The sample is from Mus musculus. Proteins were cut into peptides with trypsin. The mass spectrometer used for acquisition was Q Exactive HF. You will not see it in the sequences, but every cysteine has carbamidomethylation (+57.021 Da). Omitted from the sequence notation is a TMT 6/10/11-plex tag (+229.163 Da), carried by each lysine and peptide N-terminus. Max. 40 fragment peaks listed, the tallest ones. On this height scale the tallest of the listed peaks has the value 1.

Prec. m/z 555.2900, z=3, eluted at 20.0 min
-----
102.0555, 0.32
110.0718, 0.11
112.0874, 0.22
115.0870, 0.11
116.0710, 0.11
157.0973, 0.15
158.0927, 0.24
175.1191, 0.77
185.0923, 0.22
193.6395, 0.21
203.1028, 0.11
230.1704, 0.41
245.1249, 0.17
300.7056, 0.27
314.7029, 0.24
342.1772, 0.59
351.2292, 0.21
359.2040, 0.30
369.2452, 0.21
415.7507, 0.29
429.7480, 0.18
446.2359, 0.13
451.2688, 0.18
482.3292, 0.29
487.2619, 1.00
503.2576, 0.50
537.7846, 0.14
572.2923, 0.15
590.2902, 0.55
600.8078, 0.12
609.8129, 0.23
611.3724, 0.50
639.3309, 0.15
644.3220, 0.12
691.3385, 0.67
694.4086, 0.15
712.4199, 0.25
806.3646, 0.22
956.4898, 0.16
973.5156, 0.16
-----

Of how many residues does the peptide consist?
Its length is 13 residues.

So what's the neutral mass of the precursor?
Multiplying (m/z − 1.00728) by 3 gives a neutral mass of 1662.848 Da.

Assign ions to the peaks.
- 175.12: y1 +R
- 359.20: y3 +PS
- 446.24: y4 +S
- 503.26: y5 +G
- 590.29: y6 +S
- 691.34: y7 +T
- 806.36: y8 +D
- 193.64: b1^2 +R
- 314.70: b3^2 +LE
- 429.75: b5^2 +TE
- 973.52: b6 +D
- 487.26: b6^2
- 537.78: b7^2 +T
- 609.81: b9^2 +SG
- 158.09: y1-NH3
- 245.12: y2-NH3
- 342.18: y3-NH3
- 482.33: b2-NH3
- 611.37: b3-NH3
- 712.42: b4-NH3
- 956.49: b6-NH3
- 572.29: b8-H2O^2
- 600.81: b9-H2O^2
- 644.32: b10-H2O^2
- 157.10: int SP-CO
- 185.09: int SP
- 102.06: imm. E
- 112.09: imm. R-NH3
- 230.17: whole tag

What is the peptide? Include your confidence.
{"RLETEDTSGSPSR": "confident"}

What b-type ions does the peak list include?
b1, b3, b5, b6, b7 and b9.

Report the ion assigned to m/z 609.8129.
The ion at m/z 609.8129 is b9^2, corresponding to the first 9 residues (RLETEDTSG), charge 2+.

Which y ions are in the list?
y1, y3, y4, y5, y6, y7 and y8.

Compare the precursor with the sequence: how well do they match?
theoretical_mz=555.2865; error=+6.4 ppm.